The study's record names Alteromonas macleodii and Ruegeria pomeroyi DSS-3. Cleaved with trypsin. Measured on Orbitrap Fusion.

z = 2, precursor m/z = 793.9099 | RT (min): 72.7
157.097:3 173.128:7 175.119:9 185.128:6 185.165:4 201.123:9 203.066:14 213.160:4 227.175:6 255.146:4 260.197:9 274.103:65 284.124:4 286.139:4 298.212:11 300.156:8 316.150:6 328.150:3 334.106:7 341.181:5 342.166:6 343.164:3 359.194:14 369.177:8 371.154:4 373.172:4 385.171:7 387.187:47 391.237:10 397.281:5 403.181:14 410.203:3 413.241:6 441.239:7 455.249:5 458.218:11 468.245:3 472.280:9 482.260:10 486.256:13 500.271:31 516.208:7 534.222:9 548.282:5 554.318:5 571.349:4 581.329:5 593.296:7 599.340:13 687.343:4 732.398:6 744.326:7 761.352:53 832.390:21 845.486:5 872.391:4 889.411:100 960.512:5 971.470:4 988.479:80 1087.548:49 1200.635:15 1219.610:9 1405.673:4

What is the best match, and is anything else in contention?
{"SDALLVVGAPNSSNSR": "99%"}

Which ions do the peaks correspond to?
175.119 [y1], 761.352 [y7], 832.390 [y8], 889.411 [y9], 988.479 [y10], 1087.548 [y11], 1200.635 [y12], 203.066 [b2], 274.103 [b3], 387.187 [b4], 500.271 [b5], 599.340 [b6], 744.326 [y7-17], 872.391 [y9-17], 369.177 [b4-18], 482.260 [b5-18], 581.329 [b6-18], 359.194 [a4], 157.097 [internal-VG], 185.128 [internal-AL], 185.165 [internal-LV-28], 213.160 [internal-LV], 227.175 [internal-LL], 298.212 [internal-ALL], 300.156 [internal-DAL], 397.281 [internal-ALLV], 413.241 [internal-DALL]

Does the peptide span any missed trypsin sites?
Zero.